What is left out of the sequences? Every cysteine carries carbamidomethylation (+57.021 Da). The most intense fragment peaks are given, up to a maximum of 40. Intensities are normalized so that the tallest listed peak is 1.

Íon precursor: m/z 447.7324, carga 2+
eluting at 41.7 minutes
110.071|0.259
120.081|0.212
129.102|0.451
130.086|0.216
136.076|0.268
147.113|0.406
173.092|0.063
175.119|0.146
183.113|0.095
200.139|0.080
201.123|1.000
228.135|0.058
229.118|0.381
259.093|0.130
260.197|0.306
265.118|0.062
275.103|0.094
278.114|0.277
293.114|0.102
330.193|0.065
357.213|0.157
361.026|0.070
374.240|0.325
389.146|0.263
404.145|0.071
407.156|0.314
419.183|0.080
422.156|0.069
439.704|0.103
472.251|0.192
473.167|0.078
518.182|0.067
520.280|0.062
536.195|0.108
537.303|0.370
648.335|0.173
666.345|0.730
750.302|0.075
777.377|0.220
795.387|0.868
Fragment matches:
mz,ion
147.113,y1+ +K
260.197,y2+ +L
374.240,y3+ +N
537.303,y4+ +Y
666.345,y5+ +E
795.387,y6+ +E
229.118,b2+ +VE
129.102,y1-H2O+
130.086,y1-NH3+
357.213,y3-NH3+
520.280,y4-NH3+
648.335,y5-H2O+
777.377,y6-H2O+
201.123,a2+
200.139,int. NL-CO
228.135,int. NL
259.093,int. EE
265.118,int. EY-CO
275.103,int. EY-H2O
278.114,int. YN
293.114,int. EY
389.146,int. EYN-H2O
404.145,int. EEY-H2O
407.156,int. EYN
422.156,int. EEY
536.195,int. EEYN
136.076,imm. Y
Peptide call: VEEYNLK
ID confidence: 0.99
Other candidates: none in contention
Formula: C40H63N9O14
Share of listed intensity explained: 83%
Bond coverage: 6 of 6
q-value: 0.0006
From protein: Isocitrate dehydrogenase [NADP] (GQ588_09790, A0A857DJC6)
Position in protein: 83-89
Protein's organism: Dehalobacter restrictus
Observed mass: 893.450 Da

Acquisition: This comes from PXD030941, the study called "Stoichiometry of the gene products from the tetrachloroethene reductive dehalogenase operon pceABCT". Biological source: Dehalobacter restrictus. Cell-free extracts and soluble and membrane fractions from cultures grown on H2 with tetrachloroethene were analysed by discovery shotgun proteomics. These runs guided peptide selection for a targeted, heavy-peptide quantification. The sample was digested using trypsin. The mass spectrometer used was Orbitrap Exploris 480, with HCD as the fragmentation method.